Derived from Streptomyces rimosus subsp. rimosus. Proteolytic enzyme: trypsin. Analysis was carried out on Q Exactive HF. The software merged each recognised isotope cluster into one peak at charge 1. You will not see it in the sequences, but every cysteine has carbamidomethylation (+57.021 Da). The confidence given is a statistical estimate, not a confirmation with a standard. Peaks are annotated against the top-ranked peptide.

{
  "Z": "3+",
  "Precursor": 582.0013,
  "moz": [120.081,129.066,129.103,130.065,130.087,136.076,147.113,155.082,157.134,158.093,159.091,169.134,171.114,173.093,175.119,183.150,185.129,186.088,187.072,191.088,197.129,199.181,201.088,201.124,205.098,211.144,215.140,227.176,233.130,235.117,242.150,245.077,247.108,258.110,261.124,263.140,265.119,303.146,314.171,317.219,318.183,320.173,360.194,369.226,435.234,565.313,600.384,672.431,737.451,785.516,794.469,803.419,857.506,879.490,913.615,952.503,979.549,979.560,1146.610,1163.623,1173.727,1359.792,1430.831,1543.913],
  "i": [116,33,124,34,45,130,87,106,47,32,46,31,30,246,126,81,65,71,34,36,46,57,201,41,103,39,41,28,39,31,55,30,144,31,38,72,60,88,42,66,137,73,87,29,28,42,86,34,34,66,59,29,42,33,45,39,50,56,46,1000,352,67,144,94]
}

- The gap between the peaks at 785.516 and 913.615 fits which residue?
  They sit 128.099 apart, and that matches lysine (K) (residue mass 128.095).

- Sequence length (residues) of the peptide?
  The peptide is 16 residues long.

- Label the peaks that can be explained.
  - y1, 147.113
- y3, 317.219
- y6, 672.431
- y7, 785.516
- y8, 913.615
- y10, 1173.727
- y12, 1359.792
- y13, 1430.831
- y14, 1543.913
- b2, 201.088
- b3, 314.171
- y1-H2O, 129.103
- y1-NH3, 130.087
- a2, 173.093
- LAG internal, 242.150
- AGE internal, 258.110
- Y immonium, 136.076

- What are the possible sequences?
  AELAGEPYKLELIGLK, probability 99%